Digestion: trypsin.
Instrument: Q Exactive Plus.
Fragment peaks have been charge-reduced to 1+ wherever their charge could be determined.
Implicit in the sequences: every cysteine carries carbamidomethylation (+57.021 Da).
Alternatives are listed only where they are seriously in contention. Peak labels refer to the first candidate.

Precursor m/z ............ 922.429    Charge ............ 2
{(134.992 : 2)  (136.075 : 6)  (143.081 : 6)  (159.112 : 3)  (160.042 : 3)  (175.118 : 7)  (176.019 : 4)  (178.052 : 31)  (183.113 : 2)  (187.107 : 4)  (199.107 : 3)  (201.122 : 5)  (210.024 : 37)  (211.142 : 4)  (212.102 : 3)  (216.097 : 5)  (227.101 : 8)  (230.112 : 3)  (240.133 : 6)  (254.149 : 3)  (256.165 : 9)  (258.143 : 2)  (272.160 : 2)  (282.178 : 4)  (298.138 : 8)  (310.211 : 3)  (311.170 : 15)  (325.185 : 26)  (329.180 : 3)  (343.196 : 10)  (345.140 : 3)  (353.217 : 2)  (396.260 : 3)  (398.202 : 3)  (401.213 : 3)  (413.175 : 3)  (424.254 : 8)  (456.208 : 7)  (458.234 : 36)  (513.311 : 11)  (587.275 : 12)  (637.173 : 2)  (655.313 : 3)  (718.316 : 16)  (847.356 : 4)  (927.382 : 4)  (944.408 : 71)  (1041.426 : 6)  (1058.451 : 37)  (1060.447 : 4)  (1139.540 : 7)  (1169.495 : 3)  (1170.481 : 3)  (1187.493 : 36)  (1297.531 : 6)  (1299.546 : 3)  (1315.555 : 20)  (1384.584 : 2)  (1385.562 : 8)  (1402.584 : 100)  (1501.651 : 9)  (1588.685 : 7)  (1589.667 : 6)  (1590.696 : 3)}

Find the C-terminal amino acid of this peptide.
R, arginine.

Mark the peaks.
175.118 y1+; 401.213 y3+; 458.234 y4+; 587.275 y5+; 718.316 y6+; 847.356 y7+; 944.408 y8+; 1058.451 y9+; 1187.493 y10+; 1315.555 y11+; 1402.584 y12+; 1501.651 y13+; 1588.685 y14+; 143.081 b2+; 256.165 b3+; 343.196 b4+; 927.382 y8-NH3+; 1041.426 y9-NH3+; 1297.531 y11-H2O+; 1384.584 y12-H2O+; 1385.562 y12-NH3+; 325.185 b4-H2O+; 424.254 b5-H2O+; 159.112 int. SV-CO; 183.113 int. LS-H2O; 187.107 int. SV; 199.107 int. PE-CO; 201.122 int. LS; 212.102 int. NP; 216.097 int. SQ; 227.101 int. PE; 254.149 int. ALS-H2O; 272.160 int. ALS; 345.140 int. SQE

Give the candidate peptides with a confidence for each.
- AALSVSQENPEMEGPER 0.99

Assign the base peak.
m/z 1402.584 = y12+; the last 12 residues (SQENPEMEGPER), charge 1+.

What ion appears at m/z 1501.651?
m/z 1501.651 is labelled y13+, which refers to the last 13 residues (VSQENPEMEGPER), charge 1+.